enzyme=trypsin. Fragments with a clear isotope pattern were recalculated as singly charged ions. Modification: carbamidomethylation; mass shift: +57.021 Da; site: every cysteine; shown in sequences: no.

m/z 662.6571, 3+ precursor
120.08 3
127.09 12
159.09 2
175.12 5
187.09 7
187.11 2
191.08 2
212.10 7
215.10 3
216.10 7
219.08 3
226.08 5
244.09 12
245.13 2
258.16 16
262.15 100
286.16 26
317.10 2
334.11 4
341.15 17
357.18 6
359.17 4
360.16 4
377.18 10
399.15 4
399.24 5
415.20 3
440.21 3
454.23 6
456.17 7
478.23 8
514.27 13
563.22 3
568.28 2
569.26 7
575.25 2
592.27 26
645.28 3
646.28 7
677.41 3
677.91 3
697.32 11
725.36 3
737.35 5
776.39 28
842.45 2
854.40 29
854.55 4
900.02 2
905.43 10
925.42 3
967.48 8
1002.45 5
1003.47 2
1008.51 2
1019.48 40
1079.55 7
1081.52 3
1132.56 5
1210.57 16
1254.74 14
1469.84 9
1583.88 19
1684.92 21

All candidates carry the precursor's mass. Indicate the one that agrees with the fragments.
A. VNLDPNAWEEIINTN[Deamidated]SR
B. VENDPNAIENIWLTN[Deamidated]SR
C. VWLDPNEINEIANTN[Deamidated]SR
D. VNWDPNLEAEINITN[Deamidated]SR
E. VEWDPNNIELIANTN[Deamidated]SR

C (VWLDPNEINEIANTN[Deamidated]SR). In terms of matched b and y ions, the counts are 5 for A, 4 for B, 17 for C, 4 for D and 8 for E.

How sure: secure, 99%
What each peak is: 262.15 (y2), 1019.48 (y9), 854.40 (b7), 776.39 (y7), 286.16 (b2), 592.27 (y5), 341.15 (int(PNE)), 258.16 (a2), 1210.57 (b10), 514.27 (b4), 244.09 (int(NE)), 697.32 (int(PNEINE)), 905.43 (y8), 377.18 (y3), 967.48 (b8), 478.23 (y4), 212.10 (int(PN)), 456.17 (int(DPNE)), 216.10 (int(NT)), 646.28 (y6-NH3), 357.18 (int(NEI)), 454.23 (int(PNEI)), 226.08 (int(NE-H2O)), 175.12 (y1), 399.24 (b3), 1002.45 (y9-NH3), 1132.56 (y10), 359.17 (y3-H2O), 360.16 (y3-NH3), 725.36 (b6), 440.21 (int(LDPN)), 1081.52 (b9), 415.20 (int(WLD)), 645.28 (y6-H2O), 245.13 (y2-NH3), 575.25 (y5-NH3), 568.28 (int(PNEIN)), 159.09 (immonium W)